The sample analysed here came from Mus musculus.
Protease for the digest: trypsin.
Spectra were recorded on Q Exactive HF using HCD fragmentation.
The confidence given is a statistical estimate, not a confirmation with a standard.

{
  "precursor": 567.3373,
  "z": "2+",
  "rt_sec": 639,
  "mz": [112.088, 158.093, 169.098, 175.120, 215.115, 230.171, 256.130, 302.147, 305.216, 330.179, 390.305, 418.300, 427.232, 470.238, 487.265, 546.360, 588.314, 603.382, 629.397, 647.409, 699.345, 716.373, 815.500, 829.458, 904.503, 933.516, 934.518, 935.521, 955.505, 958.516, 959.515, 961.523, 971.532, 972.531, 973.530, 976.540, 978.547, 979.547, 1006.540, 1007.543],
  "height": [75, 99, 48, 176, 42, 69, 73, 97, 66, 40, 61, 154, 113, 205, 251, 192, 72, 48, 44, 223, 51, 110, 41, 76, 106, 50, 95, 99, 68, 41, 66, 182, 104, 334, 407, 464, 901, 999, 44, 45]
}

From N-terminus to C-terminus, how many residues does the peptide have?
The peptide has 8 residues.

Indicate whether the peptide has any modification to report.
Yes; a TMTpro tag on the N-terminus.

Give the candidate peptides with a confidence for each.
(tmtpro)-LQTPASGR
Reliability: 99%
Competing matches: none

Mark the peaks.
487.265: y5 | 647.409: b3 | 470.238: y5-NH3 | 546.360: b2 | 175.120: y1 | 418.300: b1 | 716.373: y7 | 158.093: y1-NH3 | 302.147: y3-NH3 | 112.088: immonium R-NH3 | 256.130: int(PAS) | 588.314: y6 | 305.216: cleaved tag | 390.305: a1 | 699.345: y7-NH3 | 629.397: b3-H2O | 215.115: y2-NH3 | 815.500: b5

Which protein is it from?
Peroxiredoxin-like 2A (Prxl2a, Q9CYH2), residues 210 to 217.